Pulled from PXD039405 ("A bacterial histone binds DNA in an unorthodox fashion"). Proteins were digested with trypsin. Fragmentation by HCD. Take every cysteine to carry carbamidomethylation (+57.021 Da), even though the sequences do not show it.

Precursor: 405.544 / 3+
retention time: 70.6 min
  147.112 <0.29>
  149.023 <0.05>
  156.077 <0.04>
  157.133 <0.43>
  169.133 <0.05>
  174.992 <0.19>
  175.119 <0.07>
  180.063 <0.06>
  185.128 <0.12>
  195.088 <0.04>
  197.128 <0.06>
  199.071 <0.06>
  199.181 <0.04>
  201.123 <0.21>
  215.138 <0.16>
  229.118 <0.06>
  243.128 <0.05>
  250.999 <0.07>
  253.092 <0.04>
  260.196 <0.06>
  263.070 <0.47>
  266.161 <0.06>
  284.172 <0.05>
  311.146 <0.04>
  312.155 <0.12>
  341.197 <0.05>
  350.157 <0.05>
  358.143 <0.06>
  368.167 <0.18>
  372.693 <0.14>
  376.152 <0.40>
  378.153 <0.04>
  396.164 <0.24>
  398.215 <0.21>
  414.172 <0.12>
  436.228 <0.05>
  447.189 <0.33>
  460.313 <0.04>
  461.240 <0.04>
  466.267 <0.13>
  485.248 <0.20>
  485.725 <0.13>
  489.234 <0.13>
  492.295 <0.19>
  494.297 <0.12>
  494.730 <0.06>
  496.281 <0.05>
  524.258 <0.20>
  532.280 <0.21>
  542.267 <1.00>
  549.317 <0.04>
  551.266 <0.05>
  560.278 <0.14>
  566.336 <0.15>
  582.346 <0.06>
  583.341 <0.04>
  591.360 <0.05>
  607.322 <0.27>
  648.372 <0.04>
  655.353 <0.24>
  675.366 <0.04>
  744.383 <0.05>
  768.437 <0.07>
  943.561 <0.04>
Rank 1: ALM(ox)DLLGSGGHK, probability 99%
PTMs: oxidation on M3; Elemental formula: C51H87N15O17S; Bond coverage: 9 of 11; Neutral mass: 1213.610 Da
Matched peaks: 147.112 (y1); 157.133 (a2); 185.128 (b2); 243.128 (y5^2+); 266.161 (y2-H2O); 284.172 (y2); 341.197 (y3); 376.152 (LM(ox)D internal); 398.215 (y4); 447.189 (b4); 485.248 (y5); 489.234 (LM(ox)DL internal); 524.258 (y6-H2O); 532.280 (a5); 542.267 (y6); 560.278 (b5); 655.353 (y7); 768.437 (y8)